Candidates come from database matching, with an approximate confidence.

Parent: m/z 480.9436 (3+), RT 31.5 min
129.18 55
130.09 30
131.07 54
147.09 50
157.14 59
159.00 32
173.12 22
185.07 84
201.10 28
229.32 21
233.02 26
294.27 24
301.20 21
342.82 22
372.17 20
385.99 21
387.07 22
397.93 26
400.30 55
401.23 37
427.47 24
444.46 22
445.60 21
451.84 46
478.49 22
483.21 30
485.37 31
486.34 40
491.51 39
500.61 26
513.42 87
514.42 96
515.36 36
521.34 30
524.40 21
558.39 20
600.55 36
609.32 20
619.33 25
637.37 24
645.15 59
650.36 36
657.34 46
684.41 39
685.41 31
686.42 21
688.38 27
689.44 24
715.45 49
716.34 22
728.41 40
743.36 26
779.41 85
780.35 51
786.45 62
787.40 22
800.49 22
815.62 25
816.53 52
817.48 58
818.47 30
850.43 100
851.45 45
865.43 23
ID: KGDVIIGANQQAVK 0.75
Precursor neutral mass: 1439.809 Da
Marked peaks: 129.18 = y1-H2O, 147.09 = y1, 229.32 = y2-NH3, 301.20 = b3, 400.30 = b4, 513.42 = b5, 521.34 = y10++, 657.34 = y13++, 815.62 = y8

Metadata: Proteolysis was carried out with trypsin. MS instrument: Orbitrap Fusion | fragmentation: HCD. Expect fragment mass errors of up to 0.5 m/z.